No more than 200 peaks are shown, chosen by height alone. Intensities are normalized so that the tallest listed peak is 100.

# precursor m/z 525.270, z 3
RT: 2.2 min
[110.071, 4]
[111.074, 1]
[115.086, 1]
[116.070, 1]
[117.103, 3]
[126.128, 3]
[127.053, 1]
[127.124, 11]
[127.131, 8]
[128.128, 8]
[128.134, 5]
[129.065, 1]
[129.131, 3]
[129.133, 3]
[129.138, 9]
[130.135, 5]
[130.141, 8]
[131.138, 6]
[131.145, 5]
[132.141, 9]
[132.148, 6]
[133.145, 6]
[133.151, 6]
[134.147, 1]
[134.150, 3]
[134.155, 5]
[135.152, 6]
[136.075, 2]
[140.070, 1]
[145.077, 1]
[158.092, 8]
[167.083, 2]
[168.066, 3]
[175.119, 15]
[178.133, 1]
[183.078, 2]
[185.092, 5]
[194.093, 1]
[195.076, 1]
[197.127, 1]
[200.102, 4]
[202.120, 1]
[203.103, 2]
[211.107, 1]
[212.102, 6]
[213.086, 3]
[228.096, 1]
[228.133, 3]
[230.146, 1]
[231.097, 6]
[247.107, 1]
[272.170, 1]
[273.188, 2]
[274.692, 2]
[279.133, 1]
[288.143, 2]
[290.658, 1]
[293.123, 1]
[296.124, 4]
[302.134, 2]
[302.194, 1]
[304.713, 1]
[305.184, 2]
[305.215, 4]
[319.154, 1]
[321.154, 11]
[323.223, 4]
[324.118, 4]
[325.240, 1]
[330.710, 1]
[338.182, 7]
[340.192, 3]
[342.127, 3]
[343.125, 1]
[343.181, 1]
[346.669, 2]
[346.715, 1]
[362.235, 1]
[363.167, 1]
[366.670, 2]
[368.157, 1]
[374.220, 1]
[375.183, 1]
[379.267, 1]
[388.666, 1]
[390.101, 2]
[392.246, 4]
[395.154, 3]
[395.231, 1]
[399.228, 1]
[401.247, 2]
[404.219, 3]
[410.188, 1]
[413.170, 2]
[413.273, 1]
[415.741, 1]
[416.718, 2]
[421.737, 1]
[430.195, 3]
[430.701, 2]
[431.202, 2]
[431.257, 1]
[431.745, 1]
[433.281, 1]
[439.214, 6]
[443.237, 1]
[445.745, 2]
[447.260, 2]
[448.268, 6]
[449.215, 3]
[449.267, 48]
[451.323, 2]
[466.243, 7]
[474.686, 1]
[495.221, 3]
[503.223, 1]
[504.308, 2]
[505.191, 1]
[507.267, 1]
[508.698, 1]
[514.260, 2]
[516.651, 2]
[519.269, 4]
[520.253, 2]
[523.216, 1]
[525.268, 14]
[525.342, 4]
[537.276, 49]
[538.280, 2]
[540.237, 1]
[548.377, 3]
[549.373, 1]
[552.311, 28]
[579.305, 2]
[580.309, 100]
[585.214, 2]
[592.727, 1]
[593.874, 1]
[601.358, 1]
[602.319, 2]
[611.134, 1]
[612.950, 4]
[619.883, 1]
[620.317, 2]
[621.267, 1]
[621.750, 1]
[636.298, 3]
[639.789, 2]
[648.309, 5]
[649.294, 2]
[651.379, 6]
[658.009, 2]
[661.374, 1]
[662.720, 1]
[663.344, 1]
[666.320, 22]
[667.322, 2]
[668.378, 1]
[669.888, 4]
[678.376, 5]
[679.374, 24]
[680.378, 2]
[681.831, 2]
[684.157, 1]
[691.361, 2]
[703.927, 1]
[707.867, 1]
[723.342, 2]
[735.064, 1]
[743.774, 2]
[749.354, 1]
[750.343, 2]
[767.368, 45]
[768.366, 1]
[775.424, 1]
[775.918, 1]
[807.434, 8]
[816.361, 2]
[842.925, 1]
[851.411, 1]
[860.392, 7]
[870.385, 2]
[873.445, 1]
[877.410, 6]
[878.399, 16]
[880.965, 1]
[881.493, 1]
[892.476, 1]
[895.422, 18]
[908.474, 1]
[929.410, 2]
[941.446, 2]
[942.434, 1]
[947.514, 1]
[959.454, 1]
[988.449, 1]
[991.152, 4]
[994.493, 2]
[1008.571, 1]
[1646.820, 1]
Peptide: [+304.2071]-SGMVQTEAQYR (prob. 99%)
PTMs: a TMTpro tag on the N-terminus
Chemical formula: C60[13C]7H109N17[15N]2O22S
Calculated monoisotopic mass: 1572.7891 Da
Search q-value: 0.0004
Protein's organism: Homo sapiens
Stretches of unproven order: none
Peak identities: 580.309: b3, 537.276: y4, 449.267: b2, 767.368: y6, 552.311: a3, 679.374: b4, 666.320: y5, 895.422: y7, 878.399: y7-NH3, 175.119: y1, 525.268: prec^3+, 321.154: y2-NH3, 127.124: tag reporter, 132.141: tag reporter, 129.138: tag reporter, 130.141: tag reporter, 807.434: b5, 128.128: tag reporter, 158.092: y1-NH3, 127.131: tag reporter, 338.182: y2, 466.243: y3, 651.379: a4, 133.145: tag reporter, 133.151: tag reporter, 877.410: y7-H2O, 439.214: y7-H2O^2+, 131.138: tag reporter, 132.148: tag reporter, 135.152: tag reporter, 231.097: TE internal, 648.309: y5-H2O, 128.134: tag reporter, 131.145: tag reporter, 130.135: tag reporter, 134.155: tag reporter, 200.102: AQ internal, 392.246: b1, 519.269: prec-H2O^3+, 305.215: intact tag, 228.133: VQ internal, 126.128: tag reporter, 213.086: TE-H2O internal, 449.215: y3-NH3, 430.195: QTEA internal, 129.133: tag reporter, 134.150: tag reporter, 129.131: tag reporter, 750.343: y6-NH3, 649.294: y5-NH3, 136.075: Imm-Y, 667.322: y5 isotope, 520.253: y4-NH3, 680.378: b4 isotope, 538.280: y4 isotope, 994.493: y8, 203.103: TE-CO internal, 302.134: TEA internal, 431.257: b2-H2O, 134.147: tag reporter, 908.474: b6, 363.167: AQY internal, 375.183: y6-H2O^2+, 768.366: y6 isotope, 749.354: y6-H2O

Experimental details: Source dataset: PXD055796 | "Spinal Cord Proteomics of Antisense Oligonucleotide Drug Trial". Sample organism: Homo sapiens. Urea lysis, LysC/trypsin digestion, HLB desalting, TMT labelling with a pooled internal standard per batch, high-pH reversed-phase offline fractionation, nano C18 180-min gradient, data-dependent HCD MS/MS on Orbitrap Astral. Conditions of this sample: run type: fraction series; material: spinal cord tissue; extract: high-pH reversed-phase peptide fraction; fraction: 58. The peptides come from proteins digested with trypsin. Instrument and fragmentation method: Orbitrap Astral, HCD.